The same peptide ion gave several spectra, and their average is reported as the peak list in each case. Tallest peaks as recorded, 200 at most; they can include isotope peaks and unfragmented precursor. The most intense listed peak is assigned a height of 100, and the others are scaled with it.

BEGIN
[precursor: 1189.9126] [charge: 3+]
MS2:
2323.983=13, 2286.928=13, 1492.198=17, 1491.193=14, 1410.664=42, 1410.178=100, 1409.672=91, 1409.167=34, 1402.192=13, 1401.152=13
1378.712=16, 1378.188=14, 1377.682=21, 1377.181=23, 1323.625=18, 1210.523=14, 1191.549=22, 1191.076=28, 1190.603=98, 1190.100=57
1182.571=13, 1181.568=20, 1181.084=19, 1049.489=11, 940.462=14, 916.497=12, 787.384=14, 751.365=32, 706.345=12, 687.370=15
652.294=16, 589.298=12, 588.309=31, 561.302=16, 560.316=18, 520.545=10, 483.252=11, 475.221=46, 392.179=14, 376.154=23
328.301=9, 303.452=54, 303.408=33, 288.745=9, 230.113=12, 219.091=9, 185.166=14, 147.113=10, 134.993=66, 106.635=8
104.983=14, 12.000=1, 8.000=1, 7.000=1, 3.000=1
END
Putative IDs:
- LVM(ox)DLYPANAQDM(ox)QDPLLALLEDYNKGDLEK: uncertain
Peak assignments:
147.113  y1
561.302  y5
1210.523  y10
1323.625  y11
1409.167  y25²⁺
475.221  b4
588.309  b5
751.365  b6
1377.181  y25-CH4SO²⁺
687.370  b6-CH4SO
185.166  a2
560.316  a5
376.154  internal M(ox)DL
392.179  internal DLY
1377.682  y25-CH4SO²⁺ iso1
1378.188  y25-CH4SO²⁺ iso2
1378.712  y25-CH4SO²⁺ iso3
1409.672  y25²⁺ iso1
1410.178  y25²⁺ iso2
1410.664  y25²⁺ iso3

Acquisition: The sample is from Escherichia coli. For these spectra the fragmentation method was HCD.